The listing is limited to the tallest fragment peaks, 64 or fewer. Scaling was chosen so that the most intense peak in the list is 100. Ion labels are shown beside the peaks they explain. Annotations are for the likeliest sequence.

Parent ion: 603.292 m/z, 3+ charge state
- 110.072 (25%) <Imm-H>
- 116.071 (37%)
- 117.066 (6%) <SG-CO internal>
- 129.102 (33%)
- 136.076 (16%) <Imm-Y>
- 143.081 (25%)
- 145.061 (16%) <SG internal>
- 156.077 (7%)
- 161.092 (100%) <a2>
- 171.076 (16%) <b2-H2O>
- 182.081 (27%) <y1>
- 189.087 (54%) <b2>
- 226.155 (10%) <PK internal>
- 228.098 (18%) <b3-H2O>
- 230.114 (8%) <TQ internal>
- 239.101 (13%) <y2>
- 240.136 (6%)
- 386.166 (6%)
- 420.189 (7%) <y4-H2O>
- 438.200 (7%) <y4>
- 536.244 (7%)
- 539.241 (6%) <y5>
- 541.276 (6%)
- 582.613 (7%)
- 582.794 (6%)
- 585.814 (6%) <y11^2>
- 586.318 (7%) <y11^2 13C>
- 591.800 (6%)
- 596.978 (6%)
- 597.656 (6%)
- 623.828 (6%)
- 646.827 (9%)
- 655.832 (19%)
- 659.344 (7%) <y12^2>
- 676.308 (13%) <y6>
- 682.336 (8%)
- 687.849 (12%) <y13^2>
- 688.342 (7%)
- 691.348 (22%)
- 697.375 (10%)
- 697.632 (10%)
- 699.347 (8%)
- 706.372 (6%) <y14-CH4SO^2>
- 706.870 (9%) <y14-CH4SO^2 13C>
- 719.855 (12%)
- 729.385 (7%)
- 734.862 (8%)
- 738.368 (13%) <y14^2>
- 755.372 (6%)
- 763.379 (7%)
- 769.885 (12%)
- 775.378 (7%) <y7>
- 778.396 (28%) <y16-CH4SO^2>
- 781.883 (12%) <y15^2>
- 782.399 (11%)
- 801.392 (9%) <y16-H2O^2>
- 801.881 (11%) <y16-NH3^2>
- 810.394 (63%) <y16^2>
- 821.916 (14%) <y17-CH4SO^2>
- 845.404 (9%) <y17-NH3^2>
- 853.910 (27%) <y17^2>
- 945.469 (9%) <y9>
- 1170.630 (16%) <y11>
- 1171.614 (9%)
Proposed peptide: TSGSTGM(ox)PKGIVHTQAGY
Certainty: 99%
PTMs: oxidation on M7; Theoretical neutral mass: 1806.8570 Da; Explained intensity: 65%; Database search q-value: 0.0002; Organism: Homo sapiens

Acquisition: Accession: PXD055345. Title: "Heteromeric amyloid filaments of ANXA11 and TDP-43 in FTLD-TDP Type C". Species of origin: Homo sapiens. Sample conditions: material: prefrontal cortex, sarkosyl-insoluble filament extract; clinical group: FTLD-TDP type C; extract: sarkosyl-insoluble, chymotrypsin digest; fraction: 4. The proteins underwent chymotrypsin digestion. Mass spectrometer: Q Exactive Plus. Fragmentation method: HCD.